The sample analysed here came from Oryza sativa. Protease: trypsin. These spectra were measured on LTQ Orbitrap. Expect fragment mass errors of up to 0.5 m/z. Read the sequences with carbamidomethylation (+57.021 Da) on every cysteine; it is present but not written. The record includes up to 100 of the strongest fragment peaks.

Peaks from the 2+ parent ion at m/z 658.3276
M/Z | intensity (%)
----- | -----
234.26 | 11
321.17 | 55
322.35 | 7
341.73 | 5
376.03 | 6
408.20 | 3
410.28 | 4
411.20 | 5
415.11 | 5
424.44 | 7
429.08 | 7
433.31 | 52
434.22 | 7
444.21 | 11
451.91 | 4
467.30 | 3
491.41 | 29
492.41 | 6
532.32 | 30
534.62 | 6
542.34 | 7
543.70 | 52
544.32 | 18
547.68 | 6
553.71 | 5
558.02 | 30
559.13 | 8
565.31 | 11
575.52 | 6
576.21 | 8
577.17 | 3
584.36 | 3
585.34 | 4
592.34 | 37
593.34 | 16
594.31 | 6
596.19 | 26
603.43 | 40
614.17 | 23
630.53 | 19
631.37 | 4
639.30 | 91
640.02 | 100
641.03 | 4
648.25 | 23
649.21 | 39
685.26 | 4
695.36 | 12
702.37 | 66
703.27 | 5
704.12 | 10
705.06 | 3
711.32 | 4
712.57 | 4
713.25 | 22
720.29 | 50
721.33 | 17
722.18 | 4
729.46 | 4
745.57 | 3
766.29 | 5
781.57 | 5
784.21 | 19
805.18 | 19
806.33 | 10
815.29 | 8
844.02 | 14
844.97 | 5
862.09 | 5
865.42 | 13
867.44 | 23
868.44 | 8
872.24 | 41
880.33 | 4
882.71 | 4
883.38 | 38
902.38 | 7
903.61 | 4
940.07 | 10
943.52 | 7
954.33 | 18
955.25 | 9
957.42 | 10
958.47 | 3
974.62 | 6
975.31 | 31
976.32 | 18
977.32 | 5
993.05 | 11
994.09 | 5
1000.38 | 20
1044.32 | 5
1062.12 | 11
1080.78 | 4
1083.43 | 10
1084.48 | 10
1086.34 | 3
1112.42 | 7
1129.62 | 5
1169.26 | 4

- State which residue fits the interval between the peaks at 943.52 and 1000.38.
  The peaks are 56.86 apart, matching glycine (G) with residue mass 57.02.

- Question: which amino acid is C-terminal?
  K, that is, lysine.

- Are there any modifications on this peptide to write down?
  No modifications to list.

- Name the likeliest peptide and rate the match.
  GEEGAGIVAVGGDGK, very high, 99%

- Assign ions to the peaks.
  y4 376.03
y5-18 415.11
y5 433.31
y5 M+1 434.22
b5 444.21
y6 532.32
y13^2 565.31
b7-18 596.19
y7 603.43
b7 614.17
prec-18^2 649.21
b8-18 695.36
y8 702.37
y8 M+1 703.27
b8 713.25
b9-18 766.29
b9 784.21
y9 815.29
b10-18 865.42
y10 872.24
b10 883.38
y11 943.52
y12 1000.38
y13 1129.62

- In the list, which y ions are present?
  y4, y5, y6, y7, y8, y9, y10, y11, y12 and y13.

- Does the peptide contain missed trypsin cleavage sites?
  None present.

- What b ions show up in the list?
  b5, b7, b8, b9 and b10.